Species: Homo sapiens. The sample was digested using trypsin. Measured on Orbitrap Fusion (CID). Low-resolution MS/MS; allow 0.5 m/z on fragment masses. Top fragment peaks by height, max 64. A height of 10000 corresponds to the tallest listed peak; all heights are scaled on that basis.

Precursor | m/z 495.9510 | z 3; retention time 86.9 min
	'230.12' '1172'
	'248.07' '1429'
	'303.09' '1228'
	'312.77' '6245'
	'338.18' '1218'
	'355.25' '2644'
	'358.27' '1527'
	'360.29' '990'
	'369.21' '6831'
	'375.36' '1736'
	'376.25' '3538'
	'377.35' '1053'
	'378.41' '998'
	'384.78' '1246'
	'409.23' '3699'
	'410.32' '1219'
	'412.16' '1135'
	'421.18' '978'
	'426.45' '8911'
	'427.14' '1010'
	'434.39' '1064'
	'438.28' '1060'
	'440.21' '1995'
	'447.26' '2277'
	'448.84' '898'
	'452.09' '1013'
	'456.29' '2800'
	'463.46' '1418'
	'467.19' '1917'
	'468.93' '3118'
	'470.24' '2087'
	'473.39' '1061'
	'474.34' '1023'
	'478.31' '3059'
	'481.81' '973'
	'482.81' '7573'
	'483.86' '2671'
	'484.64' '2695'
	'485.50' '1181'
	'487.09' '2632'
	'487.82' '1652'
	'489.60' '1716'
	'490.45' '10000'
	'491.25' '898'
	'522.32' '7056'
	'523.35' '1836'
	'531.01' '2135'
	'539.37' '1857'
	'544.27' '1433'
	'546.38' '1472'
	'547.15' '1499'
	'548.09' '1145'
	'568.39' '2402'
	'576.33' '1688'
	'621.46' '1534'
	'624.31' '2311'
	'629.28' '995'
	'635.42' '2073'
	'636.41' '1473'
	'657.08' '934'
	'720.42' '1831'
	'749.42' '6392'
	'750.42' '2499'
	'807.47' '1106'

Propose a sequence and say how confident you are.
[+229.1629]-QHEINLIAYR - near certain

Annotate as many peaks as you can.
| m/z | ion |
|---|---|
| 426.45 | b5^2+ |
| 482.81 | b6^2+ |
| 522.32 | y4 |
| 369.21 | b4^2+ |
| 749.42 | y6 |
| 312.77 | b3^2+ |
| 409.23 | y3 |
| 478.31 | b2-17 |
| 750.42 | y6 isotope |
| 624.31 | b3 |
| 635.42 | y5 |
| 539.37 | b7^2+ |
| 523.35 | y4 isotope |
| 720.42 | b4-17 |
| 375.36 | y6^2+ |
| 358.27 | b1 |
| 410.32 | y3 isotope |
| 338.18 | y2 |

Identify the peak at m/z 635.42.
m/z 635.42, ion y5, the last 5 residues (LIAYR), charge 1+.

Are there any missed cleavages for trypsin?
None present.

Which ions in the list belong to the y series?
y2, y3, y4, y5 and y6.